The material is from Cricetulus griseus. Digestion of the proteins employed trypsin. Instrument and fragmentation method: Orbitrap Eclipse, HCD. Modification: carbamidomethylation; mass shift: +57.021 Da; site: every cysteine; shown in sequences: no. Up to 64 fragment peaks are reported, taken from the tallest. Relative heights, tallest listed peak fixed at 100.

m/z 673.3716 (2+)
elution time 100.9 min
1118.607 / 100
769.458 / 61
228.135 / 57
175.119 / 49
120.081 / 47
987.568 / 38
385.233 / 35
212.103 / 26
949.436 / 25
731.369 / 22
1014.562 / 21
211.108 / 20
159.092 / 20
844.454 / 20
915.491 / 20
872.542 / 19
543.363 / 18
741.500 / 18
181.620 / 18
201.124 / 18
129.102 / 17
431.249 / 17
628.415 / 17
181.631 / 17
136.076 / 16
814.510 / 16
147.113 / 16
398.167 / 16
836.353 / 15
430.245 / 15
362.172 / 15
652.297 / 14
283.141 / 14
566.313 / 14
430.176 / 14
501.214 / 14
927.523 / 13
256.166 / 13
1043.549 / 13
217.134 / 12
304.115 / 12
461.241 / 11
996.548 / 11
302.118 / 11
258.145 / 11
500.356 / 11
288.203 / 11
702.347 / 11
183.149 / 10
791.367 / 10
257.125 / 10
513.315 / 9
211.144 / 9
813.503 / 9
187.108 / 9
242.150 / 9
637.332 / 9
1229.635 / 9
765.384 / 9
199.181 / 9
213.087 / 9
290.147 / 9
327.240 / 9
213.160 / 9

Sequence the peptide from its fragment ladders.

From precursor m/z 673.3716 and charge 2+, the neutral mass comes to 1344.729 Da.

Stepping through the y ions from the C-terminus, beginning from water plus a proton (19.018):
y1 175.119: +156.101 = R
y2 288.203: +113.084 = L/I
y4 500.356: +212.153 = a gap (could be L/I + V, in either order)
y5 628.415: +128.059 = Q
y6 741.500: +113.085 = L/I
y7 872.542: +131.042 = M
y8 987.568: +115.026 = D
y9 1118.607: +131.039 = M
Gap from the last y ion to MH+: 227.13 = a gap (could be A + R, or L/I + N, or Q + V, in either order)

Putting the steps together: <227.13>MDMLQ<212.153>LR. This is not a full sequence. Leu and Ile weigh the same, so both are written L.

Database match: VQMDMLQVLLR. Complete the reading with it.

227.13: VQ, 227.127 by calculation
212.153: VL, 212.152 by calculation
Whole peptide: calculated 1344.726 Da, measured 1344.729.

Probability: 99%
Peak annotations: 175.119 -> y1, 211.108 -> b2-NH3, 228.135 -> b2, 288.203 -> y2, 500.356 -> y4, 628.415 -> y5, 741.500 -> y6, 872.542 -> y7, 987.568 -> y8, 1118.607 -> y9, 1229.635 -> y10-NH3